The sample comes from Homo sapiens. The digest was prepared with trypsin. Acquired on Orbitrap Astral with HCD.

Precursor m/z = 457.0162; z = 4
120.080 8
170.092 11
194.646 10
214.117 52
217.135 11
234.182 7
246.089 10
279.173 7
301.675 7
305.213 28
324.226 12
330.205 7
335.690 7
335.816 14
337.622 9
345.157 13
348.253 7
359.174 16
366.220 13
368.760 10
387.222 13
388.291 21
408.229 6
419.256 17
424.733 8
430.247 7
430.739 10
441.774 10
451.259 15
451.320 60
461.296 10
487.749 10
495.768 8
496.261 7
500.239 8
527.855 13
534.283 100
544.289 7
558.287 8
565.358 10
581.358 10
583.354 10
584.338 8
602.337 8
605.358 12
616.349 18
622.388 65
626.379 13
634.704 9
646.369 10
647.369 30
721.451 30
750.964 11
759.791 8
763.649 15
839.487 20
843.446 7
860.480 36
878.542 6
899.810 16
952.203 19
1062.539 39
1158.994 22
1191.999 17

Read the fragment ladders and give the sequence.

Precursor m/z = 457.0162, charge = 4+, neutral mass = 1824.036 Da.

y ladder (C-terminus first), start = water + proton (19.018):
y1 451.320: +432.302 = K(+304.21)
y2 565.358: +114.038 = N
y3 622.388: +57.030 = G
y4 721.451: +99.063 = V
Last y ion to whole peptide (MH+): 1103.59 = unidentified residues

The b series goes from the N-terminus, and its starting value is a proton (1.007):
b1 419.256: +418.249 = N with the terminal +304.21
b2 534.283: +115.027 = D
b3 647.369: +113.086 = L/I
b5 860.480: +213.111 = a gap, perhaps G + R, or N + V

Between the cleavages of b 860.480 and y 721.451, by the precursor mass: 244.12 = a gap, perhaps F + P, or L/I + M

Result: [TMTpro]-NDL<gap 213.111><gap 244.12>VGNK[TMTpro], incomplete where a mass is shown. Each L may be isoleucine.

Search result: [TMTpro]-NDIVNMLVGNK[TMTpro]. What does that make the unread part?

VN accounts for the 213.111 gap (calc. 213.111).
ML accounts for the 244.12 gap (calc. 244.125).
Its calculated mass is 1824.042 Da, and the precursor gives 1824.036.

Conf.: 99%
What each peak is: 305.213 = tag ion; 345.157 = int. VNM; 359.174 = int. NML; 419.256 = b1; 451.320 = y1; 534.283 = b2; 565.358 = y2; 605.358 = y3-NH3; 622.388 = y3; 647.369 = b3; 721.451 = y4; 843.446 = b5-NH3; 860.480 = b5